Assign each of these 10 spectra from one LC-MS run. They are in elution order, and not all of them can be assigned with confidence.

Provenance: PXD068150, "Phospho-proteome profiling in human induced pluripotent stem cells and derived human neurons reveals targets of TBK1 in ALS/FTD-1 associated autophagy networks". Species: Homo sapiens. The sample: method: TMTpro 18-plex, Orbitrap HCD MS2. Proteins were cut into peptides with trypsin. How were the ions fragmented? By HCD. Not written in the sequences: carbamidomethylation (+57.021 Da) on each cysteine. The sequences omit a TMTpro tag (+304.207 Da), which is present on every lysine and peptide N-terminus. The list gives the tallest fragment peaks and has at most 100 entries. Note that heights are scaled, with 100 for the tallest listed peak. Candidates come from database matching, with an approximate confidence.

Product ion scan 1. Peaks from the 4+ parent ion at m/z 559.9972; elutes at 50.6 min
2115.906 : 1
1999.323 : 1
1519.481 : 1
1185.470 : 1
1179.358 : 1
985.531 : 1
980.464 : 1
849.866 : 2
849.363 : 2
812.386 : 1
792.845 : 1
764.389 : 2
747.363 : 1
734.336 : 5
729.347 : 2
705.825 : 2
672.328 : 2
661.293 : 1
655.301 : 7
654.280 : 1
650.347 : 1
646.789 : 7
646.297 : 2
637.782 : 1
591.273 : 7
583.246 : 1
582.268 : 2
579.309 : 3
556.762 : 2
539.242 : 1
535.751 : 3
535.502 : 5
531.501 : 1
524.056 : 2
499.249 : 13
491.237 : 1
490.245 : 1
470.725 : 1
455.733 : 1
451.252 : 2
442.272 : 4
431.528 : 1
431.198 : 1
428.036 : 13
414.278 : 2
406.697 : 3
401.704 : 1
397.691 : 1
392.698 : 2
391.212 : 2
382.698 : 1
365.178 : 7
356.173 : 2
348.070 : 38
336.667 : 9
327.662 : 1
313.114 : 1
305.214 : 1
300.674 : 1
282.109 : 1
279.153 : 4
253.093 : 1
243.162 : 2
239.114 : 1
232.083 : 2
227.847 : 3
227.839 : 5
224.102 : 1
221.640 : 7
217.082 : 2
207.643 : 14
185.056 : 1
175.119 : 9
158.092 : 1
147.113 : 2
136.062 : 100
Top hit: HDDGTQS[+79.9663]DSENAGAHRR (prob. 0.60) or HDDGT[+79.9663]QSDSENAGAHRR (prob. 0.40)
These differ only in where the modification sits.
Fragment assignments under the best match: y(1)-NH3 at 158.092; y(1) at 175.119; b(1)++ at 221.640; b(2)++ at 279.153; tag ion at 305.214; b(3)-H2O++ at 327.662; b(3)++ at 336.667; b(4)-H2O++ at 356.173; b(4)++ at 365.178; y(7)-NH3++ at 382.698; y(7)++ at 391.212; b(5)-H2O++ at 406.697; a(1) at 414.278; b(1) at 442.272; y(3)-NH3 at 451.252; y(8)++ at 455.733; b(6)-H2O++ at 470.725; y(9)-H2O++ at 490.245; y(9)++ at 499.249; prec-H3PO4++++ at 535.502; prec-H3PO4++++ 13C at 535.751; y(10)++ at 556.762; y(5)-NH3 at 579.309; y(11)-H3PO4++ at 591.273; y(6)-NH3 at 650.347; y(12)-H3PO4++ at 655.301; b(3) at 672.328; y(13)-H3PO4++ at 705.825; b(4) at 729.347; y(14)-H3PO4++ at 734.336; y(7)-NH3 at 764.389; b(5)-H2O at 812.386; y(16)-H3PO4++ at 849.363; y(16)-H3PO4++ 13C at 849.866; y(9)-NH3 at 980.464

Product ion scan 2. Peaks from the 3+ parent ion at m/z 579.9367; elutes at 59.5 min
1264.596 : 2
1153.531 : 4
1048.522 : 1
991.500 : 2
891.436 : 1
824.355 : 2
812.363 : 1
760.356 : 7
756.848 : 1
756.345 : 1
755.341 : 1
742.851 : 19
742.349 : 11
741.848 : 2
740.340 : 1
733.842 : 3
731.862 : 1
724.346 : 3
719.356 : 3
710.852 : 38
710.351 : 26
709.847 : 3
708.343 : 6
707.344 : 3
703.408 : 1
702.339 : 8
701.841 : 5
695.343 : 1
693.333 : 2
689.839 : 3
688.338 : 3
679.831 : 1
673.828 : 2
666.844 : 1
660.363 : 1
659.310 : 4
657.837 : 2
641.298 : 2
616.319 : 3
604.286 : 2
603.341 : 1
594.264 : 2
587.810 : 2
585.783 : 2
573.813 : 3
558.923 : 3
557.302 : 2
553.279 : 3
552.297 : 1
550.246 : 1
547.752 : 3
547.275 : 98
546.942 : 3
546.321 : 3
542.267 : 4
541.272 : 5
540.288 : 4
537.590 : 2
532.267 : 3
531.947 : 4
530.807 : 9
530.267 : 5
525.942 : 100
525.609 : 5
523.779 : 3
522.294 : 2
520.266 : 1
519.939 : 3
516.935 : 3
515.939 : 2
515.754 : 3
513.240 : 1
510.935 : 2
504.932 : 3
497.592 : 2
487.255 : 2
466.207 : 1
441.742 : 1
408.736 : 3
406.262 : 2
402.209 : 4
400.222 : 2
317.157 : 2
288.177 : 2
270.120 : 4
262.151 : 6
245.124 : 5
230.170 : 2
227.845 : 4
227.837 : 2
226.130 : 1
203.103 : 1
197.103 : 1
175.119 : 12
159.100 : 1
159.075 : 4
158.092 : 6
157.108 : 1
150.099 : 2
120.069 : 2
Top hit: TAS[+79.9663]GGRTEQGM[+15.9949]SR (prob. 0.95)
Fragment assignments: y(1)-H2O at 157.108; y(1)-NH3 at 158.092; y(1) at 175.119; y(2)-NH3 at 245.124; y(2) at 262.151; y(4)-CH4SO at 402.209; b(1) at 406.262; b(6)-H3PO4++ at 408.736; y(4) at 466.207; y(10)-CH4SO++ at 515.754; b(8)-H3PO4++ at 523.779; y(5)-CH4SO at 530.267; b(3)-H3PO4 at 546.321; prec-H3PO4+++ at 547.275; y(10)++ at 547.752; b(9)-H3PO4++ at 587.810; y(5) at 594.264; b(4)-H3PO4 at 603.341; b(10)-H3PO4++ at 616.319; y(6)-CH4SO at 659.310; b(5)-H3PO4 at 660.363; b(11)-H3PO4++ at 689.839; y(7)-CH4SO at 760.356; y(7) at 824.355

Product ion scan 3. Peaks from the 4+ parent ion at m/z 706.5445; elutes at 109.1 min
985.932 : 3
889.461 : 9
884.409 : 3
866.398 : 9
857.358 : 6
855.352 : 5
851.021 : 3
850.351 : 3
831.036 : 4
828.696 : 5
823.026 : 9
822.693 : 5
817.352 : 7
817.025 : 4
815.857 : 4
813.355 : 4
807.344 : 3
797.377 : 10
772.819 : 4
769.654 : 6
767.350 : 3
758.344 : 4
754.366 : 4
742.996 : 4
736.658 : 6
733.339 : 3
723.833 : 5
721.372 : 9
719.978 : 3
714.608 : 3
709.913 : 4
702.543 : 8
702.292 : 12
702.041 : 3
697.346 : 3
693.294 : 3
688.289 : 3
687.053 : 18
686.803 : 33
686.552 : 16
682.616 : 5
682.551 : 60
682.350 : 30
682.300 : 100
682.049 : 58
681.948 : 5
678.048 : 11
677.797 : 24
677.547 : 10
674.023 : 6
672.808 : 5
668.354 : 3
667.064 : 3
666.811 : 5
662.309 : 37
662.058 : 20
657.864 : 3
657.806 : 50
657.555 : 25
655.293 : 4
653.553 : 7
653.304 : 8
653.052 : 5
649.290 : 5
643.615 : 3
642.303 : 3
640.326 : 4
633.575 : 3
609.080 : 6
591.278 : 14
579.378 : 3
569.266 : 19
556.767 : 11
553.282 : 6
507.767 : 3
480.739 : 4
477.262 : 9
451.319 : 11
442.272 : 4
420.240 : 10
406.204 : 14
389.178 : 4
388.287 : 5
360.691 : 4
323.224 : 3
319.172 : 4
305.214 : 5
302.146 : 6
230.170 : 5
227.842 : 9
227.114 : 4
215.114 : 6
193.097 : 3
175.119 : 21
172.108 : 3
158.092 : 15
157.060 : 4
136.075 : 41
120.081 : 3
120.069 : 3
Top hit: DGYGGSRDS[+79.9663]YSSS[+79.9663]RSDLYSSGR (prob. 0.25) or DGYGGSRDS[+79.9663]YSS[+79.9663]SRSDLYSSGR (prob. 0.25) or DGYGGSRDS[+79.9663]YS[+79.9663]SSRSDLYSSGR (prob. 0.15) or DGYGGSRDS[+79.9663]YSSSRS[+79.9663]DLYSSGR (prob. 0.10) or other (prob. 0.25)
These differ only in where the modification sits.
Fragment assignments under the best match: imm(Y) at 136.075; y(1)-NH3 at 158.092; y(1) at 175.119; y(2)-NH3 at 215.114; y(3)-NH3 at 302.146; tag ion at 305.214; y(3) at 319.172; y(4)-NH3 at 389.178; y(4) at 406.204; b(1) at 420.240; b(2) at 477.262; b(8)++ at 556.767; y(5) at 569.266; b(9)-H3PO4++ at 591.278; b(3) at 640.326; y(12)-H3PO4++ at 642.303; b(10)-H3PO4++ at 672.808; prec-H3PO4++++ at 682.049; prec-H3PO4++++ 13C at 682.300; y(6) at 682.350; prec-H3PO4++++ 13C2 at 682.551; b(4) at 697.346; prec-H2O++++ at 702.041; prec-NH3++++ at 702.292; prec-NH3++++ 13C at 702.543; b(16)+++ at 714.608; y(13)-H3PO4++ at 723.833; b(5) at 754.366; y(13)++ at 772.819; y(7) at 797.377; y(8)-H2O at 866.398; y(8) at 884.409

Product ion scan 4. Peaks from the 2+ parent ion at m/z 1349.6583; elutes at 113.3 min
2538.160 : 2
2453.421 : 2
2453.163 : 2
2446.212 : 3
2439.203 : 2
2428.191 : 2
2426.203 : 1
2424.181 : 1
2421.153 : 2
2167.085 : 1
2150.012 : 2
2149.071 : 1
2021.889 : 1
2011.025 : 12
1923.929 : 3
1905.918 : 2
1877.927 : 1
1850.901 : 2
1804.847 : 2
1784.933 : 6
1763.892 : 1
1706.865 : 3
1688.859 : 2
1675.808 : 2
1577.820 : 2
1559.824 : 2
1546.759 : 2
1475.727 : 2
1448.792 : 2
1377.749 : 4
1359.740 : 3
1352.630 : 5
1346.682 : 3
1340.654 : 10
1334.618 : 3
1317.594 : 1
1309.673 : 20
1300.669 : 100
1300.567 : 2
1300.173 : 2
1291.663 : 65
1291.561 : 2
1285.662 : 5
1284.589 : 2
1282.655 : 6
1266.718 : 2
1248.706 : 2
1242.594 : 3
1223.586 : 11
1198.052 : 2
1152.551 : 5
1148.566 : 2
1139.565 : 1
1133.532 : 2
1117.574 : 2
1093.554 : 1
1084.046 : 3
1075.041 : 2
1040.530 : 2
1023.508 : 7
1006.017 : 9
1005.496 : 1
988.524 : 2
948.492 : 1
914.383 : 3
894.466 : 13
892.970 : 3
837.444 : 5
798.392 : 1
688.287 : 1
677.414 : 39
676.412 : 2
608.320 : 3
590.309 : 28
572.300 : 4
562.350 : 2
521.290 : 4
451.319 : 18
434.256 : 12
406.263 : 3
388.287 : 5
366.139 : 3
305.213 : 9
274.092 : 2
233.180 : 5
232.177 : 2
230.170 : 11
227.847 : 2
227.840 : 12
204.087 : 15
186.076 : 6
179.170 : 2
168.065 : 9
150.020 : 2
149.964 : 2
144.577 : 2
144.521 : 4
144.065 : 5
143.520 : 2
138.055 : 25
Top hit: ESS[+79.9663]PEKEAEEGCPEK (prob. 0.99)
Fragment assignments: tag ion at 305.213; a(1) at 406.263; b(1) at 434.256; y(1) at 451.319; b(2) at 521.290; y(2)-H2O at 562.350; b(3)-H3PO4 at 590.309; y(3) at 677.414; b(3) at 688.287; y(4) at 837.444; y(10)++ at 892.970; y(5) at 894.466; b(5) at 914.383; y(11)-H2O++ at 948.492; internal PEKEAE at 988.524; y(6)-H2O at 1005.496; y(12)++ at 1006.017; y(6) at 1023.508; y(13)-H3PO4++ at 1040.530; y(14)-H3PO4++ at 1084.046; y(7) at 1152.551; y(8) at 1223.586; b(6)-H3PO4 at 1248.706; prec-H3PO4++ at 1300.669; y(9)-H2O at 1334.618; prec-H2O++ at 1340.654; b(6) at 1346.682; y(9) at 1352.630; b(7)-H3PO4 at 1377.749; b(8)-H3PO4 at 1448.792; b(7) at 1475.727; b(8) at 1546.759; b(9)-H3PO4 at 1577.820; b(9) at 1675.808; b(10)-H3PO4 at 1706.865; b(11)-H3PO4 at 1763.892; y(10) at 1784.933; b(10) at 1804.847; b(12)-H3PO4 at 1923.929; y(12) at 2011.025; b(12) at 2021.889; b(14)-H3PO4 at 2150.012; y(14)-H3PO4 at 2167.085

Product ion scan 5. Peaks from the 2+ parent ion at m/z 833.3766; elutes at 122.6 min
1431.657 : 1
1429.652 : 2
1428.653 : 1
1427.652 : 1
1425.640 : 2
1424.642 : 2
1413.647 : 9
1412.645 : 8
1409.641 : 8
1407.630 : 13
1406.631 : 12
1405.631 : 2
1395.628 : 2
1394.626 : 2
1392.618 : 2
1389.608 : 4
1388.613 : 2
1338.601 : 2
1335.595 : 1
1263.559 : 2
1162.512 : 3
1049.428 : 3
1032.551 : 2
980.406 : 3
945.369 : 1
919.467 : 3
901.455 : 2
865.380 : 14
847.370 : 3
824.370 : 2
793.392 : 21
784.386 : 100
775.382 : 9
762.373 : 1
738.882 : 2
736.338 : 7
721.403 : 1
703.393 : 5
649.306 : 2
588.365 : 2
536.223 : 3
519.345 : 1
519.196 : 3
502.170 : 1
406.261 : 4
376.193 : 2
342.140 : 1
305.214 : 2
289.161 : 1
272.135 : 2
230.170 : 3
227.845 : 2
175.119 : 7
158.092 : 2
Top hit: TLS[+79.9663]DESICSNR (prob. 0.99)
Fragment assignments: y(1)-NH3 at 158.092; y(1) at 175.119; y(2)-NH3 at 272.135; y(2) at 289.161; tag ion at 305.214; y(3) at 376.193; b(1) at 406.261; y(4)-NH3 at 519.196; b(2) at 519.345; y(4) at 536.223; b(3)-H3PO4 at 588.365; y(5) at 649.306; b(4)-H3PO4 at 703.393; y(6) at 736.338; prec-H3PO4++ at 784.386; prec-H2O++ at 824.370; y(7)-H2O at 847.370; y(7) at 865.380; b(6)-H3PO4 at 919.467; y(8) at 980.406; b(7)-H3PO4 at 1032.551; y(9)-H3PO4 at 1049.428; y(10)-H3PO4 at 1162.512

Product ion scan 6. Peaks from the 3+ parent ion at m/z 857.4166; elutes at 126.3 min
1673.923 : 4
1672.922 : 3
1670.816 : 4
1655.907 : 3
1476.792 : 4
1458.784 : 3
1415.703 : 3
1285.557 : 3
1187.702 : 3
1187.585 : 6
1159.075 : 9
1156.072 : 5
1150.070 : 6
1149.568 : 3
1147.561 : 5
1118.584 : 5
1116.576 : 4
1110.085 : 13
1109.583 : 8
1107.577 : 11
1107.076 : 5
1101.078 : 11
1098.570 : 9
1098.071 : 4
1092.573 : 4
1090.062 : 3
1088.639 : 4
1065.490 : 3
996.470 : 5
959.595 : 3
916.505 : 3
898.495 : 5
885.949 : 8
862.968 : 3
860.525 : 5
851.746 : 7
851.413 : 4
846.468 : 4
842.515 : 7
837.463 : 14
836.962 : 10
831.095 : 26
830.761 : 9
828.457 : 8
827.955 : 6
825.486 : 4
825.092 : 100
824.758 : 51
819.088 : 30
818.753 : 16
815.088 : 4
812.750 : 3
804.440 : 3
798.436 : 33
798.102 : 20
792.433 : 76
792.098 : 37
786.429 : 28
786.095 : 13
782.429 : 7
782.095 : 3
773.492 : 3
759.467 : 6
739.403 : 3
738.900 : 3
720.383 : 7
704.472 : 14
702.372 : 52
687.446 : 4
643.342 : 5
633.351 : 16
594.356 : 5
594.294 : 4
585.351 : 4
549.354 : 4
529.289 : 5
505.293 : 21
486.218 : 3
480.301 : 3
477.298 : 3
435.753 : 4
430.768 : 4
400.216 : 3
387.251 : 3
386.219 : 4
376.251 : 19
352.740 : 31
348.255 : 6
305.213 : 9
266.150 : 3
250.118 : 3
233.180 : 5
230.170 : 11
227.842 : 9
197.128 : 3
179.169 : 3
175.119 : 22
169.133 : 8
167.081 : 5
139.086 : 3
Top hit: AEQS[+79.9663]PVSSDVEVSS[+79.9663]PKR (prob. 0.98)
Fragment assignments: y(1) at 175.119; tag ion at 305.213; a(1) at 348.255; y(3)++ at 352.740; b(1) at 376.251; y(4)-H3PO4++ at 387.251; y(5)-H3PO4++ at 430.768; a(2) at 477.298; y(6)-H3PO4++ at 480.301; internal PVSSD at 486.218; b(2) at 505.293; y(6)++ at 529.289; y(8)-H3PO4++ at 594.356; b(3) at 633.351; y(8)++ at 643.342; y(3)-NH3 at 687.446; b(4)-H3PO4 at 702.372; y(3) at 704.472; y(11)-H3PO4++ at 738.900; y(11)-H3PO4++ 13C at 739.403; y(4)-H3PO4 at 773.492; prec-H3PO4+++ at 824.758; prec-H3PO4+++ 13C at 825.092; y(13)-H3PO4++ at 836.962; y(13)-H3PO4++ 13C at 837.463; prec-H2O+++ at 851.413; prec-NH3+++ at 851.746; y(5)-H3PO4 at 860.525; y(13)++ at 885.949; b(6)-H3PO4 at 898.495; y(6)-H3PO4 at 959.595; b(6) at 996.470; b(7)-H2O at 1065.490; y(7)-H3PO4 at 1088.639; b(16)-H3PO4++ at 1149.568; b(16)-H3PO4++ 13C at 1150.070; b(9)-H3PO4 at 1187.585; y(8)-H3PO4 at 1187.702; b(9) at 1285.557; b(11)-H3PO4 at 1415.703; y(11)-H3PO4 at 1476.792; y(13)-H3PO4 at 1672.922; y(13)-H3PO4 13C at 1673.923

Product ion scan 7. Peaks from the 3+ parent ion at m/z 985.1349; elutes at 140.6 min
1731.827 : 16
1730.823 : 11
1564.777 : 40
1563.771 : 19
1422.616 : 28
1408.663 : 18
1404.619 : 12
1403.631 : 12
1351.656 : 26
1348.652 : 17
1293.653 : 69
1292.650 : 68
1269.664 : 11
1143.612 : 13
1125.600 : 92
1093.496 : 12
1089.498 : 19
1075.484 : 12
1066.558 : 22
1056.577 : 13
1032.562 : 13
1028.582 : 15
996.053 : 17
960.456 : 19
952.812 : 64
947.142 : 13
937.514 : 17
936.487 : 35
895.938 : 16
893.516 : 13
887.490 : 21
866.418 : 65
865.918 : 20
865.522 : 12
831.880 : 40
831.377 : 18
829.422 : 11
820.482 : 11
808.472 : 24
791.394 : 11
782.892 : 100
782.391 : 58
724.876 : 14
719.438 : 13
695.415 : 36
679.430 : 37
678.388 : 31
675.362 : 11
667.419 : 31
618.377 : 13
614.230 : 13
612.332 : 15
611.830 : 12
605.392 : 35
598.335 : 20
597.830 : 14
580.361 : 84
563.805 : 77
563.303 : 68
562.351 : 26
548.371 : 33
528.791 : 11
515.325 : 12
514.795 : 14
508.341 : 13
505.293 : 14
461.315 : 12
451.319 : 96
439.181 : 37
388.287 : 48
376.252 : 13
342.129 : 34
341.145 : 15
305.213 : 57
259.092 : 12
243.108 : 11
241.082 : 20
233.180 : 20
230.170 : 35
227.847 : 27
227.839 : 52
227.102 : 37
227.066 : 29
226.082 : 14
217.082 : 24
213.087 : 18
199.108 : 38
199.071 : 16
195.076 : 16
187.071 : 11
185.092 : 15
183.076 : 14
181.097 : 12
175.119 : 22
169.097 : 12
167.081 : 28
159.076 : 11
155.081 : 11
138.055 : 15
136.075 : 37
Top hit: RAYPTYS[+79.9663]PPEDPEEEEVEK (prob. 0.99)
Fragment assignments: imm(Y) at 136.075; tag ion at 305.213; internal PED at 342.129; internal PPED at 439.181; y(1) at 451.319; b(1) at 461.315; b(2)-NH3 at 515.325; b(6)++ at 528.791; y(2)-H2O at 562.351; b(7)-H3PO4++ at 563.303; b(7)-H3PO4++ 13C at 563.805; y(2) at 580.361; b(8)-H3PO4++ at 611.830; b(8)-H3PO4++ 13C at 612.332; internal PEEEE at 614.230; a(3) at 667.419; b(3)-NH3 at 678.388; y(3) at 679.430; b(3) at 695.415; b(10)-H3PO4++ at 724.876; b(11)-H3PO4++ at 782.391; b(11)-H3PO4++ 13C at 782.892; y(4) at 808.472; b(11)++ at 831.377; a(5) at 865.522; y(12)++ at 865.918; b(5) at 893.516; y(5) at 937.514; a(6) at 1028.582; b(6) at 1056.577; y(6) at 1066.558; b(7)-H3PO4 at 1125.600; y(8) at 1292.650; y(8) 13C at 1293.653; b(11)-H3PO4 at 1563.771; y(12) at 1730.823; y(12) 13C at 1731.827

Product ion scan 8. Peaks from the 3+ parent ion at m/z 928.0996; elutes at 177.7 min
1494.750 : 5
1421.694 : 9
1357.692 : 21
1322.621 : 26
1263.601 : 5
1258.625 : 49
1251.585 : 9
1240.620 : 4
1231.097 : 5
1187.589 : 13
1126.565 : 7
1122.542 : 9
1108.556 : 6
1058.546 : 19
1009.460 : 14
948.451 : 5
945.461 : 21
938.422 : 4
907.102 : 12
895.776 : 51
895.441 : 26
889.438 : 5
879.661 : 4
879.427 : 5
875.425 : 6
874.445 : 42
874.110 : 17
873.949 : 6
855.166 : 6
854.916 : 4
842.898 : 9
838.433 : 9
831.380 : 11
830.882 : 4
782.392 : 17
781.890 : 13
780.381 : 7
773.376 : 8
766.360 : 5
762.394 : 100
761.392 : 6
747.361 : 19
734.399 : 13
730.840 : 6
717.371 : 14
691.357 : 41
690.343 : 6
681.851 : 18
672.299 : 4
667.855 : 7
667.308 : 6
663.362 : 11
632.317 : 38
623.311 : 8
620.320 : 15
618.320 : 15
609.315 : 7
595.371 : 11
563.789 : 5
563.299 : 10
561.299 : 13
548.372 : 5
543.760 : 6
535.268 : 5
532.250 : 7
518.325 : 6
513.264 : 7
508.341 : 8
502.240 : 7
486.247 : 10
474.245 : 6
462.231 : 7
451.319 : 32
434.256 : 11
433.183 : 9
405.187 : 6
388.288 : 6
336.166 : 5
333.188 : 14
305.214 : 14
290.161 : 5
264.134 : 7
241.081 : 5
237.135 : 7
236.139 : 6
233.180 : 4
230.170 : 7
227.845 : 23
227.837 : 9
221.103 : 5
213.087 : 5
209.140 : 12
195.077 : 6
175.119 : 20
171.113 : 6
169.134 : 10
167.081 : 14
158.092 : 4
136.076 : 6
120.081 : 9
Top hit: EEGAAPS[+79.9663]PTHVAELATM[+15.9949]EVESAR (prob. 0.95)
Fragment assignments: y(1)-NH3 at 158.092; y(1) at 175.119; tag ion at 305.214; y(3) at 333.188; internal PTH at 336.166; b(1) at 434.256; y(4) at 462.231; y(5) at 561.299; b(2) at 563.299; b(3) at 620.320; b(10)-H3PO4++ at 632.317; a(4) at 663.362; b(10)-H2O++ at 672.299; b(11)-H3PO4++ at 681.851; y(6) at 690.343; b(4) at 691.357; b(12)-H3PO4++ at 717.371; b(11)++ at 730.840; a(5) at 734.399; b(5) at 762.394; b(12)++ at 766.360; y(7)-CH4SO at 773.376; b(13)-H3PO4++ at 781.890; b(13)-H3PO4++ 13C at 782.392; b(13)++ at 830.882; b(14)-H3PO4++ at 838.433; b(15)-H3PO4++ at 873.949; prec-H3PO4+++ at 895.441; prec-H3PO4+++ 13C at 895.776; y(8) at 938.422; y(9)-CH4SO at 945.461; y(9) at 1009.460; y(10)-CH4SO at 1058.546; y(10) at 1122.542; b(9)-H3PO4 at 1126.565; y(11)-CH4SO at 1187.589; y(11) at 1251.585; y(12)-CH4SO at 1258.625; y(12) at 1322.621; y(13)-CH4SO at 1357.692; y(13) at 1421.694; y(14)-CH4SO at 1494.750

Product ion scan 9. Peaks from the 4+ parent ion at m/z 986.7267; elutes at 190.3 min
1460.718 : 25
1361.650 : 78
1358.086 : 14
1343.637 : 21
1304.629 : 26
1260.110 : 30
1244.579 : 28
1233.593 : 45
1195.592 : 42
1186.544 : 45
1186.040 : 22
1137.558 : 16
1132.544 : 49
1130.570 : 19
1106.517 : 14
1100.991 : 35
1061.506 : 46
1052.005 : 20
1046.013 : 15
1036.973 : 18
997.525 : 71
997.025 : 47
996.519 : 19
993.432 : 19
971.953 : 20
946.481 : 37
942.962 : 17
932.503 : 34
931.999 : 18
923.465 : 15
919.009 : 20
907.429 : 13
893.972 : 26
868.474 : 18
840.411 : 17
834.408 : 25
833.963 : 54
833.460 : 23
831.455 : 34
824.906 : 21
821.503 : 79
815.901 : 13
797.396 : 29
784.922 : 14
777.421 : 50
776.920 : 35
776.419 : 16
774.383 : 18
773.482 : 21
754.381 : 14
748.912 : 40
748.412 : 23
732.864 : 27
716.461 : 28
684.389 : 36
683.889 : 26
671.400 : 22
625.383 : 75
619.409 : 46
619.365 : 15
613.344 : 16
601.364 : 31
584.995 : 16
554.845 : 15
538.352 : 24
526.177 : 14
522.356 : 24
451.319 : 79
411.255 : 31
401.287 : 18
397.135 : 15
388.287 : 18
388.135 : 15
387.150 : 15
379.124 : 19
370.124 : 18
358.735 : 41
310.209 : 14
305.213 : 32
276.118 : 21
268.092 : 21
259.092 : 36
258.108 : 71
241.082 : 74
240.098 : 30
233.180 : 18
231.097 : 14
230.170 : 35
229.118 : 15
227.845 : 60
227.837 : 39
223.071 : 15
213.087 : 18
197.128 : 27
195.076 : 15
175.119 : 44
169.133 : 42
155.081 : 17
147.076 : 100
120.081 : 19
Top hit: EKNTS[+79.9663]SETTM[+15.9949]EEELGLVGATADDTEAELIR (prob. 0.45) or EKNT[+79.9663]SSETTM[+15.9949]EEELGLVGATADDTEAELIR (prob. 0.25) or EKNTSS[+79.9663]ETTM[+15.9949]EEELGLVGATADDTEAELIR (prob. 0.25)
These differ only in where the modification sits.
Fragment assignments under the best match: y(1) at 175.119; tag ion at 305.213; internal EEE-H2O at 370.124; internal EEE at 388.135; y(3) at 401.287; y(5) at 601.364; b(7)++ at 732.864; b(8)-H2O++ at 774.383; b(9)-H3PO4++ at 784.922; b(9)-H2O++ at 824.906; y(7) at 831.455; b(10)++ at 907.429; y(8) at 946.481; b(11)++ at 971.953; b(13)-H3PO4++ at 1052.005; y(9) at 1061.506; b(13)++ at 1100.991; y(10) at 1132.544; b(15)++ at 1186.040; b(15)++ 13C at 1186.544; y(11) at 1233.593; y(12) at 1304.629; y(13)-H2O at 1343.637; y(13) at 1361.650; y(14) at 1460.718

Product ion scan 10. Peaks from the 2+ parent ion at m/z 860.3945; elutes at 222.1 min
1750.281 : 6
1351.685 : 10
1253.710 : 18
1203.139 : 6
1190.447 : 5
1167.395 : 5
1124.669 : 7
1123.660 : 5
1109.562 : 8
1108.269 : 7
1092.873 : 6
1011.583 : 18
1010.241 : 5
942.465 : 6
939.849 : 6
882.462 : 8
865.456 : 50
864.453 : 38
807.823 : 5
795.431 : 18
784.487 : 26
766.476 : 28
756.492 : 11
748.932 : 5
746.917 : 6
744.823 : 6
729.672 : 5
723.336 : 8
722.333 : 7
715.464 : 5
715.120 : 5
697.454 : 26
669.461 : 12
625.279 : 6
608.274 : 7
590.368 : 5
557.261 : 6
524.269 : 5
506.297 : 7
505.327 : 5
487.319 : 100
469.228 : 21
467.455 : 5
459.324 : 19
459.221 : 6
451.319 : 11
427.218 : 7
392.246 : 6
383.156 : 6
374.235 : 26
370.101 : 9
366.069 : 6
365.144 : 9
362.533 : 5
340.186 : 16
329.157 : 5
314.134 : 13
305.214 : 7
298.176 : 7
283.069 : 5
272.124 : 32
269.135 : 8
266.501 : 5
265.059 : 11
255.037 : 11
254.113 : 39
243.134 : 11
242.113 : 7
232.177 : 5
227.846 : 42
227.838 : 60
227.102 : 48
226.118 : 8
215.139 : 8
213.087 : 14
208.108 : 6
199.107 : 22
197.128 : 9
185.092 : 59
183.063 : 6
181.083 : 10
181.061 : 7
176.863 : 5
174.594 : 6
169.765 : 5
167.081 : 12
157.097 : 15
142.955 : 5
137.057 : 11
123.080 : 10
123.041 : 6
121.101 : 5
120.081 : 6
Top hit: S[+79.9663]LPLSPELESS[+79.9663]P (prob. 0.80) or SLPLS[+79.9663]PELESS[+79.9663]P (prob. 0.15)
These differ only in where the modification sits.
Fragment assignments under the best match: y(2)-H3PO4 at 185.092; y(2)-H2O at 265.059; y(3)-H3PO4 at 272.124; y(2) at 283.069; internal PLS at 298.176; tag ion at 305.214; internal SPE at 314.134; internal PEL at 340.186; y(3) at 370.101; internal LSPE at 427.218; internal PELE at 469.228; b(2)-H3PO4 at 487.319; internal PLSPE at 524.269; b(4)-H3PO4 at 697.454; b(5)-H3PO4 at 784.487; b(4) at 795.431; b(5)-H2O at 864.453; b(5) at 882.462; b(8)-H3PO4 at 1123.660; b(8)-H3PO4 13C at 1124.669